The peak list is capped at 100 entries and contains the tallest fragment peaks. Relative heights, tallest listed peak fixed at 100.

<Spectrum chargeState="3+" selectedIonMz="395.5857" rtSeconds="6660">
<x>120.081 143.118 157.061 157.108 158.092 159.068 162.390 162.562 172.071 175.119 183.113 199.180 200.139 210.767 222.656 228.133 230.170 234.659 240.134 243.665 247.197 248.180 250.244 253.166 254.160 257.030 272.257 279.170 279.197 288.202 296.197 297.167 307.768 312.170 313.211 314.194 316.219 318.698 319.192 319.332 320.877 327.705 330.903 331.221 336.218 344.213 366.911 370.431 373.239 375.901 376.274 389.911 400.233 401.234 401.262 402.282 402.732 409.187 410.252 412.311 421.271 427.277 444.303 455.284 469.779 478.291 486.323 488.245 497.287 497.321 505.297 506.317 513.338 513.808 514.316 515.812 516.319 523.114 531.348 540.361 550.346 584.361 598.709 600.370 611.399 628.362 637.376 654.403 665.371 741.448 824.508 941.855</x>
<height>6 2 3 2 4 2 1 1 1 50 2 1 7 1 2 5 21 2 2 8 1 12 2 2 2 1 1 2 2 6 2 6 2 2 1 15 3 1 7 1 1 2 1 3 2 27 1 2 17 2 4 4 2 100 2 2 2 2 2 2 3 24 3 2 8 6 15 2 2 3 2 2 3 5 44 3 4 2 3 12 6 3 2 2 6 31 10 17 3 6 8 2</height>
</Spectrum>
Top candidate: (tmt)-NGLNLLRR
Probability: 99%
Next best: n/a
Modifications: a TMT 6/10/11-plex tag on the N-terminus | Elemental formula: C48[13C]4H94N17[15N]O13 | Calculated mass: 1183.7352 Da | Share of listed intensity explained: 71% | Cleavages seen: 7 of 7 | Protein match: Stalled ribosome sensor GCN1 (GCN1, Q92616) | Protein positions: 1122-1129 | Observed mass: 1183.735 Da
Interpreted peaks: 401.23 b2, 175.12 y1, 514.32 b3, 628.36 b4, 344.21 b1, 427.28 y3-NH3, 230.17 whole tag, 654.40 y5-NH3, 373.24 a2, 314.19 y2-NH3, 486.32 a3, 540.36 y4-NH3, 824.51 y7-NH3, 200.14 int. LN-CO, 741.45 b5, 228.13 int. LN, 158.09 y1-NH3, 389.91 prec-NH3^3, 444.30 y3, 316.22 a1, 331.22 y2, 421.27 y7^2, 497.32 int. NLLR, 279.20 y4^2, 336.22 y5^2, 600.37 a4, 157.11 y1-H2O, 327.71 y5-NH3^2, 497.29 b3-NH3, 222.66 y3^2, 313.21 y2-H2O

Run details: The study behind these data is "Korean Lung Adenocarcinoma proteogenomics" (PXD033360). The biological source of the sample is Homo sapiens. Conditions of this sample: material: lung tissue; clinical group: never-smoker lung adenocarcinoma without EGFR or ALK alteration; extract: tryptic peptides, high-pH reversed-phase fraction, global proteome; fraction: 13. The protease here was trypsin. The mass spectrometer used was Q Exactive, with HCD as the fragmentation method.